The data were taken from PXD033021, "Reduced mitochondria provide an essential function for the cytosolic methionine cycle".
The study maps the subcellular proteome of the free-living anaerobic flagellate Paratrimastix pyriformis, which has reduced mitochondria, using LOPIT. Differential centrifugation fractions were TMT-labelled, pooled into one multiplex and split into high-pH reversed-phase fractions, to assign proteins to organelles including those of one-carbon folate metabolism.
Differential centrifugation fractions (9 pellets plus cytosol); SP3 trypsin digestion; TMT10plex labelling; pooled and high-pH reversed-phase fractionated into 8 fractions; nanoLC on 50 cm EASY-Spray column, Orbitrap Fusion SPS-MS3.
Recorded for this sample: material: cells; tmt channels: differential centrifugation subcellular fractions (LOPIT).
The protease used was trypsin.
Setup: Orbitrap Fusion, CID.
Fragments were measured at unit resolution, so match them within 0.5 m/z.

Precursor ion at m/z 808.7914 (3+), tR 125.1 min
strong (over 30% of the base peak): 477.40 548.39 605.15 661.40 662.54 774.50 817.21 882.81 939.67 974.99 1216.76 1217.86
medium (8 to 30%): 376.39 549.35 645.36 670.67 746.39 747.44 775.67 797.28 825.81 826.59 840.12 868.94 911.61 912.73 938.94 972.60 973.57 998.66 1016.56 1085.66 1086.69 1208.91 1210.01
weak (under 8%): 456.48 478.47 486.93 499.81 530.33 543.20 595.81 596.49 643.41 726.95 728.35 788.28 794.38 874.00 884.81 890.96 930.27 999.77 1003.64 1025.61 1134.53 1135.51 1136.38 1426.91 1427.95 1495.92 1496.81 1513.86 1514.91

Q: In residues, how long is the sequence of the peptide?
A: 18 residues long.

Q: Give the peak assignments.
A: 376.39 is y1, 456.48 is y6^2, 477.40 is y2, 478.47 is y2 M+1, 499.81 is y7^2, 530.33 is y3-H2O, 548.39 is y3, 549.35 is y3 M+1, 605.15 is y9^2, 645.36 is b4, 661.40 is y4, 662.54 is y4 M+1, 670.67 is y10^2, 726.95 is y11^2, 728.35 is b5-H2O, 746.39 is b5, 747.44 is b5 M+1, 774.50 is y5, 775.67 is y5 M+1, 817.21 is b13-H2O^2, 825.81 is b13^2, 840.12 is y13^2, 882.81 is b14^2, 911.61 is y6, 912.73 is y6 M+1, 930.27 is b15-H2O^2, 938.94 is b15^2, 972.60 is b7, 973.57 is b7 M+1, 974.99 is b16^2, 998.66 is y7, 999.77 is y7 M+1, 1085.66 is b8, 1086.69 is b8 M+1, 1208.91 is y9, 1210.01 is y9 M+1, 1216.76 is b9, 1217.86 is b9 M+1, 1426.91 is b11, 1495.92 is b12-H2O, 1496.81 is b12-NH3, 1513.86 is b12, 1514.91 is b12 M+1

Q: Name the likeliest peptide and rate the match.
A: [+229.1629]-ATNETPELMPLSHLLATK[+229.1629] - secure, 99%

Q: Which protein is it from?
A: S-adenosylmethionine synthase (PAPYR_3833, A0ABQ8UNS9), residues 133 to 150.

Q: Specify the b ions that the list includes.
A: b4, b5, b7, b8, b9, b11, b12, b13, b14, b15 and b16.

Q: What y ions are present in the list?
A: y1, y2, y3, y4, y5, y6, y7, y9, y10, y11 and y13.